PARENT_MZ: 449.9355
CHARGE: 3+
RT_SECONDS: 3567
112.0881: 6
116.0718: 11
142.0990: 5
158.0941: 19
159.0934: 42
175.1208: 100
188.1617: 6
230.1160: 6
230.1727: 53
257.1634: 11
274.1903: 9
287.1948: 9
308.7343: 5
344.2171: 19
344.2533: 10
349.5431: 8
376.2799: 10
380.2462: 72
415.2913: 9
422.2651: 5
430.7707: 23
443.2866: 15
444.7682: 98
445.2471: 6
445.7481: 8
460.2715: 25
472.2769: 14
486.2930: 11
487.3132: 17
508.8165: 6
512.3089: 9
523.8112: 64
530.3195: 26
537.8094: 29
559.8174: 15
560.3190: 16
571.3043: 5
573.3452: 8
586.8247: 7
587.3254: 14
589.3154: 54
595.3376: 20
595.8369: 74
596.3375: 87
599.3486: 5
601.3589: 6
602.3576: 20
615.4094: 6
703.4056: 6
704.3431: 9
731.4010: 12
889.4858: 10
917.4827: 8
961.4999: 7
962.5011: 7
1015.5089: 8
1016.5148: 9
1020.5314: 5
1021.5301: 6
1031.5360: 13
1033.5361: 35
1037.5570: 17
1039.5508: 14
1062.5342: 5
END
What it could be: {"[TMT6plex]-GK[TMT6plex]DEWVR": "99%"}
Elemental formula: C55[13C]8H100N14[15N]2O16 | Mass error: +10.0 ppm | Explained intensity: 42% | Cleavages seen: 6 of 6 | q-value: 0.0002 | Residues the ladder does not order: none
Ions assigned: 112.0881 (Imm-R-NH3) | 158.0941 (y1-NH3) | 159.0934 (Imm-W) | 175.1208 (y1) | 230.1727 (cleaved tag) | 257.1634 (y2-NH3) | 274.1903 (y2) | 287.1948 (b1) | 380.2462 (b3²⁺) | 444.7682 (b4²⁺) | 460.2715 (y3) | 537.8094 (b5²⁺) | 571.3043 (y4-H2O) | 589.3154 (y4) | 704.3431 (y5)

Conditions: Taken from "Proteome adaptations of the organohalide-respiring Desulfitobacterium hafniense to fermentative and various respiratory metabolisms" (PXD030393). The analysed material came from Desulfitobacterium hafniense DCB-2. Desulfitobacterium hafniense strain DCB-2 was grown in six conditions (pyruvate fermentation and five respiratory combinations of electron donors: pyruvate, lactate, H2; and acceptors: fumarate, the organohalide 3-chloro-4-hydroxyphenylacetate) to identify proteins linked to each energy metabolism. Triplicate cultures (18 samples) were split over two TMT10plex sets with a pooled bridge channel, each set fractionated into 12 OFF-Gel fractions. The sample: strain: DCB-2; material: cells; extract: OFF-Gel peptide fraction; fraction: 07. The digestion used trypsin. Which instrument and fragmentation? Orbitrap Fusion Lumos and HCD.